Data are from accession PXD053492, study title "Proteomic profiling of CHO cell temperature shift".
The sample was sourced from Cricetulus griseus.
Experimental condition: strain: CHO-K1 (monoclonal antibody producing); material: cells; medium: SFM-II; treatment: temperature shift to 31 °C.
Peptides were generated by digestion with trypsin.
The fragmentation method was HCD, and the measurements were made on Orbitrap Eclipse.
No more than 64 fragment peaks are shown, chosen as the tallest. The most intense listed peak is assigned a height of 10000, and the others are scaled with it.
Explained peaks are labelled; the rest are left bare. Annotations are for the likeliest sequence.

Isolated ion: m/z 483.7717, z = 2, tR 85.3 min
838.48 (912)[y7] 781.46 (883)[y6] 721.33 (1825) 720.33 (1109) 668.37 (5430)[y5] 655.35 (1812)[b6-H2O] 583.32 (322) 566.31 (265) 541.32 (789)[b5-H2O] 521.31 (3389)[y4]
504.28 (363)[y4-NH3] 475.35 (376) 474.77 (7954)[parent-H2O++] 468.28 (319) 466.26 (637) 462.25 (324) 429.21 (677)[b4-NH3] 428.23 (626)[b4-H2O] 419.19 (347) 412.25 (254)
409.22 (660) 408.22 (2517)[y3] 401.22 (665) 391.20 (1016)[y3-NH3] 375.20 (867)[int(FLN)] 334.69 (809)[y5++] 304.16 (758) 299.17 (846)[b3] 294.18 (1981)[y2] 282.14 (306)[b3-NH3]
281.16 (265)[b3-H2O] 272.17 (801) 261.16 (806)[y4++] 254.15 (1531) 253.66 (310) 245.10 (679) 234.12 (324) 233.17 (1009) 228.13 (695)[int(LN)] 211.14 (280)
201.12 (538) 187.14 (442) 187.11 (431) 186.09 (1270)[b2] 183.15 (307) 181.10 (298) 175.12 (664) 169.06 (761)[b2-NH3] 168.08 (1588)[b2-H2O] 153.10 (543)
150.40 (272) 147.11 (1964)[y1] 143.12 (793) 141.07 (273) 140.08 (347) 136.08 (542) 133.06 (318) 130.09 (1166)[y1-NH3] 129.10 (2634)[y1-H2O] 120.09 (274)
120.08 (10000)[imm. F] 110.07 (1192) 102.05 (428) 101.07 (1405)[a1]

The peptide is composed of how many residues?
The peptide has 8 residues.

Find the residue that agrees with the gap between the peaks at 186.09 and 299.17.
They sit 113.08 apart, and that matches leucine or isoleucine (L/I) (residue mass 113.08).

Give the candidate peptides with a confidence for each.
{"QGIFLNFK": 0.99}

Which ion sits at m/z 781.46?
Identity of m/z 781.46: y6 - the last 6 residues (IFLNFK), charge 1+.

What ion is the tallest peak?
m/z 120.08 is imm. F: the immonium ion of phenylalanine.

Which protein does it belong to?
Glycine--tRNA ligase (Gars1, A0A9J7JZ26), residues 298 to 305.

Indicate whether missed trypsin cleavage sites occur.
There are none.